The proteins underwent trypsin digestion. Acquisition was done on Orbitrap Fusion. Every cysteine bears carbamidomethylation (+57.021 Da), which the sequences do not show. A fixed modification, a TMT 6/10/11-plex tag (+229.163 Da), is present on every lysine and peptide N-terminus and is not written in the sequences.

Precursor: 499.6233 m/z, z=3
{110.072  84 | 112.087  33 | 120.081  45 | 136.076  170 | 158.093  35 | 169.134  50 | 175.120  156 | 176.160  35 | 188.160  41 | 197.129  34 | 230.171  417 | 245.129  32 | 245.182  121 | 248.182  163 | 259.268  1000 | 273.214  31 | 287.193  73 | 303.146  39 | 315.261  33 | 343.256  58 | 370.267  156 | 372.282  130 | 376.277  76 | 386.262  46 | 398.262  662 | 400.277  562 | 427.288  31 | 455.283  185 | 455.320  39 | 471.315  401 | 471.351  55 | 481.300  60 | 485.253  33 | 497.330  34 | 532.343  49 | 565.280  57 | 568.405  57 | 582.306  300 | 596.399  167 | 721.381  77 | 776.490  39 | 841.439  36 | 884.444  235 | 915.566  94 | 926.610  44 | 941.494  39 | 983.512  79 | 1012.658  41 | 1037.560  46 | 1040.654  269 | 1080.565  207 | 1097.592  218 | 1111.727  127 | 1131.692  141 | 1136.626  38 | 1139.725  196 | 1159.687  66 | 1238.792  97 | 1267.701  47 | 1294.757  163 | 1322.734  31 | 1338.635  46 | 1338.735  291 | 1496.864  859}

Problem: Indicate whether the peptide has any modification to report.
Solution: No, none.

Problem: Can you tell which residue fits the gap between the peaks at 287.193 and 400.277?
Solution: The peaks are 113.084 apart, matching leucine or isoleucine (L/I) with residue mass 113.084.

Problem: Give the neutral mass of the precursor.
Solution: That works out to 1495.848 Da: (m/z − 1.00728) × 3.

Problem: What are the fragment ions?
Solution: 175.120 [y1+], 485.253 [y3+], 582.306 [y4+], 1097.592 [y8+], 287.193 [b1+], 400.277 [b2+], 497.330 [b3+], 596.399 [b4+], 915.566 [b6+], 1159.687 [b8+], 158.093 [y1-NH3+], 565.280 [y4-NH3+], 721.381 [y5-NH3+], 884.444 [y6-NH3+], 983.512 [y7-NH3+], 1080.565 [y8-NH3+], 372.282 [a2+], 568.405 [a4+], 1131.692 [a8+], 1496.864 [prec+], 112.087 [immonium R-NH3], 120.081 [immonium F], 136.076 [immonium Y], 230.171 [whole tag]

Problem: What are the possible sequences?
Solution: GIPVYRPFYR [99%]

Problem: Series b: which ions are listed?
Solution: b1, b2, b3, b4, b6 and b8.

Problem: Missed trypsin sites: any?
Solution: None present.

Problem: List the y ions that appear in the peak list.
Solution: y1, y3, y4 and y8.